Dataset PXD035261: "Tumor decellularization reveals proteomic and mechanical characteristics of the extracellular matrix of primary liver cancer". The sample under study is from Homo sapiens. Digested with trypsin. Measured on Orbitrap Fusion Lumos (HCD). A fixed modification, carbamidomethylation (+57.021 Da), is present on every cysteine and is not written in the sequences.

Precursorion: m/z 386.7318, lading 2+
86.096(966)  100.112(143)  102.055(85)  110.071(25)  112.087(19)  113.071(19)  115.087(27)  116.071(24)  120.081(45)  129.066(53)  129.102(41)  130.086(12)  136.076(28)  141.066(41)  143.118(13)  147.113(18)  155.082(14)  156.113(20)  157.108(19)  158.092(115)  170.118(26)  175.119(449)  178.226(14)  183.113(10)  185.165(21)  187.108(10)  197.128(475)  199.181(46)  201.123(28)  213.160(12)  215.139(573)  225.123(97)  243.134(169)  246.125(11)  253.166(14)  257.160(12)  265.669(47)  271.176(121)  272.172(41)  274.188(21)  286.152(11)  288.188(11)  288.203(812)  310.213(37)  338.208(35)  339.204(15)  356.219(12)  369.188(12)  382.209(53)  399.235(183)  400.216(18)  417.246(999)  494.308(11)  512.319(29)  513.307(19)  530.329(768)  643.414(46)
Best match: ELLGNVK (prob. 65%); alternatively ELLQAAK (prob. 15%); alternatively something unlisted (prob. 20%)
The evidence is split between these peptides.
Measured neutral mass: 771.449 Da
Peak labels, assuming the first: y1 = 147.11 | y4 = 417.25 | y5 = 530.33 | y5 2+ = 265.67 | y6 = 643.41 | b2 = 243.13 | b3 = 356.22 | y1-H2O = 129.10 | y1-NH3 = 130.09 | y4-H2O = 399.24 | y4-NH3 = 400.22 | y5-NH3 = 513.31 | b2-H2O = 225.12 | b3-H2O = 338.21 | a1 = 102.06 | a2 = 215.14 | immonium L/I = 86.10